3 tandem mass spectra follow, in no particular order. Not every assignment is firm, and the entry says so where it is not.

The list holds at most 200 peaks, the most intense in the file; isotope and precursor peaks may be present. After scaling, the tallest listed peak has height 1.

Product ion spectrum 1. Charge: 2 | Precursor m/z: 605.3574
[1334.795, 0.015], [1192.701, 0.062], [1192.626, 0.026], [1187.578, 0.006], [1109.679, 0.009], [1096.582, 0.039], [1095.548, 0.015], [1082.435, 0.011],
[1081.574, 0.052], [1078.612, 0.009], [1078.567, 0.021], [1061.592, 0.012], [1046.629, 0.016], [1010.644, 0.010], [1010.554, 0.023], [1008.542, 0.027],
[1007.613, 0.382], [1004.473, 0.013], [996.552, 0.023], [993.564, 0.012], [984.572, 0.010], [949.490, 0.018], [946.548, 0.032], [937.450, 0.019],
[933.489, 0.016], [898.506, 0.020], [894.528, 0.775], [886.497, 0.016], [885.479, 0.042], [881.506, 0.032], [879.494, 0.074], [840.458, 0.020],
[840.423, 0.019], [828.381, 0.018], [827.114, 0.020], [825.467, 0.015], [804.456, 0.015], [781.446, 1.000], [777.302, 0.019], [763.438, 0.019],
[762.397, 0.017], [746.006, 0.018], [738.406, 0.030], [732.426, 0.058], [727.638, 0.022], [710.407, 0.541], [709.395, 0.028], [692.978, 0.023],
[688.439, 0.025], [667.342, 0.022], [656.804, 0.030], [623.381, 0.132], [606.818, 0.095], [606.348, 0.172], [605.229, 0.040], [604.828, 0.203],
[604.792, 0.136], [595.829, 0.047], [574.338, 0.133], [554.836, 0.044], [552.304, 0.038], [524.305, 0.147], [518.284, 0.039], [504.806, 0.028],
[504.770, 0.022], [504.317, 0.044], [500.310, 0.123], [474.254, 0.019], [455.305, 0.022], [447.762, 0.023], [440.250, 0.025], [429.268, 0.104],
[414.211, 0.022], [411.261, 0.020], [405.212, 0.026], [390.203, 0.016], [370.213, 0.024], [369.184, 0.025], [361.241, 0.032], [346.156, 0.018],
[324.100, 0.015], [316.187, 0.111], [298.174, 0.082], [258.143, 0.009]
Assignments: 361.241 y2, 524.305 y3, 623.381 y4, 710.407 y5, 781.446 y6, 894.528 y7, 447.762 y7++, 1007.613 y8, 504.317 y8++, 554.836 y9++, 316.187 b3, 429.268 b4, 500.310 b5, 763.438 y6-H2O, 298.174 b3-H2O, 411.261 b4-H2O, 258.143 int(ASV)
Hits:
- TTIIASVYK(hib)K 65%
- TTIIASVYKK(hib) 25%
Too few site-determining ions to place the modification firmly.
Source protein: ATP-binding cassette sub-family C member 2 (Abcc2, Q8VI47)
Position in protein: 392-401

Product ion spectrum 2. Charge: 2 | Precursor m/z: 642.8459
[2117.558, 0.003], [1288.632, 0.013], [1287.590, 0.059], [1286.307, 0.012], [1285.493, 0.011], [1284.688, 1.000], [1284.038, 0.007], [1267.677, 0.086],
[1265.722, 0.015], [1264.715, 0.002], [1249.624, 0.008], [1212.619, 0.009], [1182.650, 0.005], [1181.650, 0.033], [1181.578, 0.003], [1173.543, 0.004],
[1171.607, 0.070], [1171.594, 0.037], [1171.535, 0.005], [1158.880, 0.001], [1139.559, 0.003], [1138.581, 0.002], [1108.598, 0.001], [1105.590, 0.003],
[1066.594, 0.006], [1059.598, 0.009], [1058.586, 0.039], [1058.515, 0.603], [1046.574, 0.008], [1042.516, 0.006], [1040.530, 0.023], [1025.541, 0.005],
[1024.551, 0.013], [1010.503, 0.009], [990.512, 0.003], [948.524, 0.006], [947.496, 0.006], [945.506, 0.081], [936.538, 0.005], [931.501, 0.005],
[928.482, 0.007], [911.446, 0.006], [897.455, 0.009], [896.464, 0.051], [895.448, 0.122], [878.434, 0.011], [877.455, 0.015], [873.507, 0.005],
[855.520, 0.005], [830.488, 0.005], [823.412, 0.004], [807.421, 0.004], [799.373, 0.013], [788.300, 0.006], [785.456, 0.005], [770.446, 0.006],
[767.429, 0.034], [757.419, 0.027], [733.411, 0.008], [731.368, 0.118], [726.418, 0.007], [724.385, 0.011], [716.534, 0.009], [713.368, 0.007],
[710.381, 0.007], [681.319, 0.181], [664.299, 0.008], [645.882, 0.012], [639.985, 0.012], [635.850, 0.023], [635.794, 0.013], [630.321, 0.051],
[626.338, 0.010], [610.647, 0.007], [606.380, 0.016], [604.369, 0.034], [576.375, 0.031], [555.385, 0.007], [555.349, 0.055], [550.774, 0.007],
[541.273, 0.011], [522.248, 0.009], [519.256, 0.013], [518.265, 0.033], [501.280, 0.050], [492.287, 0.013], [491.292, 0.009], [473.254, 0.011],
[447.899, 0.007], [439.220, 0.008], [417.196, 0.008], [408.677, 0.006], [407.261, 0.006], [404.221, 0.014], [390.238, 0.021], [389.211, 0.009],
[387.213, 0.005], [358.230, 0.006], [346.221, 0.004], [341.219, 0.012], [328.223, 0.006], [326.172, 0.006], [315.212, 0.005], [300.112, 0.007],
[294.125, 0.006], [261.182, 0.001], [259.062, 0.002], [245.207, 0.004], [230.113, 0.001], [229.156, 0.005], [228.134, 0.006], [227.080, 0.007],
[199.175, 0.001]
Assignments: 389.211 y3, 681.319 y5, 895.448 y6, 1058.515 y7, 1171.594 y8, 390.238 b3, 604.369 b4, 767.429 b5, 896.464 b6, 1138.581 b8, 664.299 y5-NH3, 878.434 y6-NH3, 439.220 y6-H2O++, 576.375 a4, 1284.688 prec
Hits:
- ILYK(hib)YEQNK 90%
Chemical formula: C60H93N13O18
Calculated mass: 1283.6762 Da
Error: +0.9 ppm
Backbone bonds with an ion: 7 of 8
Source protein: Guanine nucleotide-binding protein subunit alpha-11 (Gna11, P21278)
Position in protein: 99-107

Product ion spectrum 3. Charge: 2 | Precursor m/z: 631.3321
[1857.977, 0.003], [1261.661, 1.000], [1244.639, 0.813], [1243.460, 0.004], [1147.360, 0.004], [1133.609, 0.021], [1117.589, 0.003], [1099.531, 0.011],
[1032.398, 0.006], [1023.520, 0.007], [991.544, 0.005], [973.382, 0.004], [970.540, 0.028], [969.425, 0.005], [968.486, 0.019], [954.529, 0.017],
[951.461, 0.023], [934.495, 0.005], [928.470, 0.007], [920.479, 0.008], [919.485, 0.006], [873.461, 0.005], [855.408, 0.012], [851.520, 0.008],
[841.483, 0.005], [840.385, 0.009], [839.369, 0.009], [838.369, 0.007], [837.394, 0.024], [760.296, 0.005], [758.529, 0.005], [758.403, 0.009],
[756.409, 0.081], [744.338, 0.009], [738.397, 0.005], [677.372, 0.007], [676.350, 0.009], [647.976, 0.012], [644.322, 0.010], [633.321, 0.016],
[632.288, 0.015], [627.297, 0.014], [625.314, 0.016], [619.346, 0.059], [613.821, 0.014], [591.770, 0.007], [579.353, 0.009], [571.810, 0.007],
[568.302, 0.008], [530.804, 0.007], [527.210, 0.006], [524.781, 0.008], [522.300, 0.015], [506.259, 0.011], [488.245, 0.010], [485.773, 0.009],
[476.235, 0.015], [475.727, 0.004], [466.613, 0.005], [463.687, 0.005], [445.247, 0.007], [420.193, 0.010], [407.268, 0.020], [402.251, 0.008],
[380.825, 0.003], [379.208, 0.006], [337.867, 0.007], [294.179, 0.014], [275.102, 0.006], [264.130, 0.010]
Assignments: 294.179 y2, 407.268 y3, 522.300 y4, 619.346 y5, 756.409 y6, 970.540 y7, 485.773 y7++, 1133.609 y8, 506.259 b3, 855.408 b6, 968.486 b7, 738.397 y6-H2O, 275.102 b2-NH3, 488.245 b3-H2O, 625.314 b4-H2O, 837.394 b6-H2O, 838.369 b6-NH3, 951.461 b7-NH3, 476.235 b7-NH3++, 1261.661 prec
Hits:
- QYK(hib)HPDIFK 90%
Chemical formula: C60H88N14O16
Calculated mass: 1260.6503 Da
Error: -0.5 ppm
Backbone bonds with an ion: 7 of 8
Source protein: Flavin-containing monooxygenase 1 (Fmo1, P50285)
Position in protein: 175-183

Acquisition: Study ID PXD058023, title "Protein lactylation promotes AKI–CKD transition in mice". The sample derives from Mus musculus. enzyme=trypsin. Acquired on timsTOF Pro. Fragment m/z values are singly charged equivalents where a charge could be assigned, and as recorded otherwise.